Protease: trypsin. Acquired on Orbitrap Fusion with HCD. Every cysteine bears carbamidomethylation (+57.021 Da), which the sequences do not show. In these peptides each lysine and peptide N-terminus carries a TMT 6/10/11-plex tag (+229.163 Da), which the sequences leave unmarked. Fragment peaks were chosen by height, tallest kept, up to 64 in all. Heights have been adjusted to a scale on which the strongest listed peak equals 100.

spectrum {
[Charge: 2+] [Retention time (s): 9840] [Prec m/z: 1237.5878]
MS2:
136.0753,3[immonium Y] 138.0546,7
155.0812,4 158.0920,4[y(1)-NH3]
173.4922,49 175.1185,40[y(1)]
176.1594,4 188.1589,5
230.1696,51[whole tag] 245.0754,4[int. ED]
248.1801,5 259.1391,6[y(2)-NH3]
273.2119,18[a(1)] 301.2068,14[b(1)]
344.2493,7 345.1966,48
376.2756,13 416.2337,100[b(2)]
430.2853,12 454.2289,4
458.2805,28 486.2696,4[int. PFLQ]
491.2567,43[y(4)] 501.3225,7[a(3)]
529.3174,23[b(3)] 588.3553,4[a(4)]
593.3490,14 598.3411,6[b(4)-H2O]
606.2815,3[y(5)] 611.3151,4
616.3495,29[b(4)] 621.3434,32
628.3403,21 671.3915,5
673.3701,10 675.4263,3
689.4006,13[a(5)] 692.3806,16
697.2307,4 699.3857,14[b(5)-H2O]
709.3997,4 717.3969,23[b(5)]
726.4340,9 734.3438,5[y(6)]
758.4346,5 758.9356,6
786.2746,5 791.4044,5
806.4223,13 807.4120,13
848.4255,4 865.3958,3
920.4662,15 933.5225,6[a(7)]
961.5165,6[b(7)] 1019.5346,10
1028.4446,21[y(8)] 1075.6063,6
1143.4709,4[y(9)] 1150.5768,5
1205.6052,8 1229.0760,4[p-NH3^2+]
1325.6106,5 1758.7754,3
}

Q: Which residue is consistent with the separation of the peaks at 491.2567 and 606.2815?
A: Delta = 115.0248; match: aspartate (D) (residue mass 115.0269).

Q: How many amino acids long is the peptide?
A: 19 residues in total.

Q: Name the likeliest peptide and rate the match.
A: ADISTPFLQEDYMQDSQTR
Chance of being right: 99%

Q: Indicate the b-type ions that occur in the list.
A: b1, b2, b3, b4, b5 and b7.

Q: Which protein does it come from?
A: Sorbin and SH3 domain containing 2 (A0A8D1EKN5), residues 168 to 186; the same sequence is also encoded elsewhere (other genes: 7).

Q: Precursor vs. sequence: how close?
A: The error is -1.0 ppm relative to the theoretical m/z of 1237.5890.

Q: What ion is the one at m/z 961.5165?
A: The m/z 961.5165 peak is b(7), meaning the first 7 residues (ADISTPF), charge 1+.